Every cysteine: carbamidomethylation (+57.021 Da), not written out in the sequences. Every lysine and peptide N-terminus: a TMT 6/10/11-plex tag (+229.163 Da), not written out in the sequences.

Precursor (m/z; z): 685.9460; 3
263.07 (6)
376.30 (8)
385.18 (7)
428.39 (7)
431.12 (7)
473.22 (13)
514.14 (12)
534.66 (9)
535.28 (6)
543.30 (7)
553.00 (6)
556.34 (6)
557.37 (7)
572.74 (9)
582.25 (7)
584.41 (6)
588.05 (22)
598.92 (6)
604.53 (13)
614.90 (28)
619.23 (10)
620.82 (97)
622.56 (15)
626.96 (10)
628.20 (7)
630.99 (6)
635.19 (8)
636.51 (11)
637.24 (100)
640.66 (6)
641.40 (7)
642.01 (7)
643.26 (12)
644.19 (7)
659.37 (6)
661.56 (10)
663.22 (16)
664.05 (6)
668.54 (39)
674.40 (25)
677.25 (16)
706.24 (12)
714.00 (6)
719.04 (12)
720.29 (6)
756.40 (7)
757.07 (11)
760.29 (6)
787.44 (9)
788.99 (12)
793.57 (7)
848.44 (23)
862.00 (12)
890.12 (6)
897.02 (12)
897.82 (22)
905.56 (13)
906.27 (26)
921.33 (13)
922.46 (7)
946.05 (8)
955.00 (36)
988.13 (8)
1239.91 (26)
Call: VVDYSQFQES[Phospho]DDADE
Assignment confidence: 90%
PTMs: phosphorylation on S10; Monoisotopic mass: 2054.8197 Da; Error: -1.7 ppm; Bond coverage: 11 of 14; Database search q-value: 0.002; Protein: Nuclear ubiquitous casein and cyclin-dependent kinase substrate 1 (NUCKS1, Q9H1E3); Location: 10-24; Precursor neutral mass: 2054.816 Da; Termini: one end was not made by the enzyme
Labelled peaks:
955.00,b14²⁺
906.27,b14-H3PO4²⁺
848.44,b13-H3PO4²⁺
897.82,b13²⁺
663.22,b9²⁺
921.33,b6
706.24,b4
862.00,b12²⁺
534.66,b7²⁺
988.13,y8
946.05,b14-H2O²⁺
431.12,y4-H2O
428.39,b2
922.46,b6 isotope
793.57,b5
543.30,b3
263.07,y2
598.92,b8²⁺

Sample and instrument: The biological source of the sample is Homo sapiens. Recorded for this sample: strain: HEK293T; material: cells; extract: phosphopeptide enrichment (Fe-NTA); fraction: 3. Proteins were proteolysed with trypsin. Run on Orbitrap Fusion Lumos, fragmented with CID. Low-resolution MS/MS; allow 0.5 m/z on fragment masses.